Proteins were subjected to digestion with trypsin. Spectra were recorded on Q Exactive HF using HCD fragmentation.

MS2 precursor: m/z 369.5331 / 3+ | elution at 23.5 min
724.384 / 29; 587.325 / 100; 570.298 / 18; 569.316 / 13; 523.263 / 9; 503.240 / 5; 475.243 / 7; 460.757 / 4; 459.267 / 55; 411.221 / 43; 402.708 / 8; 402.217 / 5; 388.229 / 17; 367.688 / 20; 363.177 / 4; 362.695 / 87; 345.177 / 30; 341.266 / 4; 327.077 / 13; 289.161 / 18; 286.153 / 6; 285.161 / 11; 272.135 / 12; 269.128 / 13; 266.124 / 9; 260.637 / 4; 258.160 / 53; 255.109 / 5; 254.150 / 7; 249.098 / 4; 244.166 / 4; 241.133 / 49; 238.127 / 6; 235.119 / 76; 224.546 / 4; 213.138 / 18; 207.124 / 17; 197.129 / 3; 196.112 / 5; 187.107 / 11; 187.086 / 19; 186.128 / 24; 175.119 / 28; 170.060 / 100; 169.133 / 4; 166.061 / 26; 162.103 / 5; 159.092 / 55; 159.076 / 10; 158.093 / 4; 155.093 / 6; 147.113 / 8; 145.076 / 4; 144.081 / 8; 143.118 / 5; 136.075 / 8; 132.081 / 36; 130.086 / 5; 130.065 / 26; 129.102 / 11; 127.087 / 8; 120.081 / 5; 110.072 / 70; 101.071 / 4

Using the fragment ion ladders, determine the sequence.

Precursor m/z = 369.5331, charge = 3+, neutral mass = 1105.577 Da.

y series, read from the C-terminus, starting from water plus a proton (19.018):
y1 175.119: +156.101 = R
y2 289.161: +114.042 = N
y3 388.229: +99.068 = V
y4 459.267: +71.038 = A
y5 587.325: +128.058 = Q
y6 724.384: +137.059 = H
From the last y ion to the intact peptide (MH+): 382.20 = an unassigned stretch

Partial sequence: {382.20}HQAVNR.

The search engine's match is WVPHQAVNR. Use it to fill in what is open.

- WVP: calculated 382.200, observed 382.20
The whole peptide comes to 1105.578 Da, against 1105.577 measured.

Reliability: secure, 99%
Fragment assignments: Imm-Q at 101.07, Imm-H at 110.07, y1-NH3+ at 158.09, Imm-W at 159.09, VP-CO internal at 169.13, y1+ at 175.12, VP internal at 197.13, PH-CO internal at 207.12, PH internal at 235.12, a2+ at 258.16, b4++ at 260.64, HQ internal at 266.12, y2-NH3+ at 272.14, b2+ at 286.15, y2+ at 289.16, y6++ at 362.70, PHQ internal at 363.18, y3+ at 388.23, y7-NH3++ at 402.71, y7++ at 411.22, y4+ at 459.27, y8++ at 460.76, y5-NH3+ at 570.30, y5+ at 587.33, y6+ at 724.38